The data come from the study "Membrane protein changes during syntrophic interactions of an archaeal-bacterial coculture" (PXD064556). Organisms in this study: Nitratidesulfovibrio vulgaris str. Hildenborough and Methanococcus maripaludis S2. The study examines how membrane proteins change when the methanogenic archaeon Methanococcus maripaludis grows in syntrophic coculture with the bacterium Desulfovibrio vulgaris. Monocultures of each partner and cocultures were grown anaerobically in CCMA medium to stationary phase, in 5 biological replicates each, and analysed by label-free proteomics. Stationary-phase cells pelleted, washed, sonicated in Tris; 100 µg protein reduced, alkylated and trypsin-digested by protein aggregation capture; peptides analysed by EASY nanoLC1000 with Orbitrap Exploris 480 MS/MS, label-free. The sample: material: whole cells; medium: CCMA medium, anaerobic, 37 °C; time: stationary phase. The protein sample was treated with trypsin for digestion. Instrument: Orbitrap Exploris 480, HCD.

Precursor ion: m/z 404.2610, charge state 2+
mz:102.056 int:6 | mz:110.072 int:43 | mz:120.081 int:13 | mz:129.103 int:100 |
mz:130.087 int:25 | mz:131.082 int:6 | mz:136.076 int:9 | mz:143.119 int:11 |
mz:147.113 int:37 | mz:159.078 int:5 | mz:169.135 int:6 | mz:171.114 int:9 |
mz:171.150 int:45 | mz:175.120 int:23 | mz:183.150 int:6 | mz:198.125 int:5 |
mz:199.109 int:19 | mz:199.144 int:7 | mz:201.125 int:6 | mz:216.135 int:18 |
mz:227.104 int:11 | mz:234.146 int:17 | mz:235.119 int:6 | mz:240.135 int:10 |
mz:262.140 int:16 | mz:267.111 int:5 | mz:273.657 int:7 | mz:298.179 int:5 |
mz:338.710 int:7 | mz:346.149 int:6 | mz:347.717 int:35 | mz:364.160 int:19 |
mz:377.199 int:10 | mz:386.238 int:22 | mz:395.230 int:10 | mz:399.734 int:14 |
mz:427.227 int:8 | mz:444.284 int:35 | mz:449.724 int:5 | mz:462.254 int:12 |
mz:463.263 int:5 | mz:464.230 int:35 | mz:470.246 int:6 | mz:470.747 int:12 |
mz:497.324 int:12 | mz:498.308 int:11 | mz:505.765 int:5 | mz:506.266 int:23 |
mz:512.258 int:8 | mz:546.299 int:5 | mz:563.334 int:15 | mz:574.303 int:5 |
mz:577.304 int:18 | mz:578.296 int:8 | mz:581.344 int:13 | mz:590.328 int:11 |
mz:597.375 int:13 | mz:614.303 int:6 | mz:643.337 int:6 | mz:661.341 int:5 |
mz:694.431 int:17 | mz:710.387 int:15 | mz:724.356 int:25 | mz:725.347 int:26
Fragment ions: 110.07 [H immonium]; 129.10 [y(1)-H2O]; 130.09 [y(1)-NH3]; 147.11 [y(1)]; 183.15 [a(2)]; 338.71 [y(6)-H2O++]; 347.72 [y(6)++]; 498.31 [y(4)]; 597.38 [y(5)]; 694.43 [y(6)]
Assignment: LPVLHTK - 95%
Calculated monoisotopic mass: 806.5014 Da
Cleavages seen: 4 of 6
Protein: DNA-directed RNA polymerase subunit beta (rpoB, Q727C7)
Residues: 333-339
Order not fixed by the main ion series: L4-T6